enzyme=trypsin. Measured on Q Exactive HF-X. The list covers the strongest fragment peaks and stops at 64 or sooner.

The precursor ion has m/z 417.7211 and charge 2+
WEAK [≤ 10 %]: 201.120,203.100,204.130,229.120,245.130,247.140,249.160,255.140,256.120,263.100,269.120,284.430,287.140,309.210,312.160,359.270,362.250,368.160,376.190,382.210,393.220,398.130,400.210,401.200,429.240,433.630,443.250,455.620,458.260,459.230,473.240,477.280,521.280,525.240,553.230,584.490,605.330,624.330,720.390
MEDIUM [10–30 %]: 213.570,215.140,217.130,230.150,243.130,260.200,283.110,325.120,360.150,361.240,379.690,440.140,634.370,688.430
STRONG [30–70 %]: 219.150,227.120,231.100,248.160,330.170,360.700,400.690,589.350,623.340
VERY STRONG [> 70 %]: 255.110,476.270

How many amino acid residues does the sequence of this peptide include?
Length: 7 residues.

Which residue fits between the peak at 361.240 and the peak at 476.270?
Spacing 115.030 -> aspartate (D), residue mass 115.027.

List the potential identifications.
NPFDLTK
Confidence in the match: 99%

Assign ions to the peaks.
| m/z | ion |
|---|---|
| 476.270 | y4 |
| 248.160 | y2 |
| 623.340 | y5 |
| 360.700 | y6++ |
| 361.240 | y3 |
| 230.150 | y2-H2O |
| 720.390 | y6 |
| 458.260 | y4-H2O |
| 473.240 | internal PFDL |
| 605.330 | y5-H2O |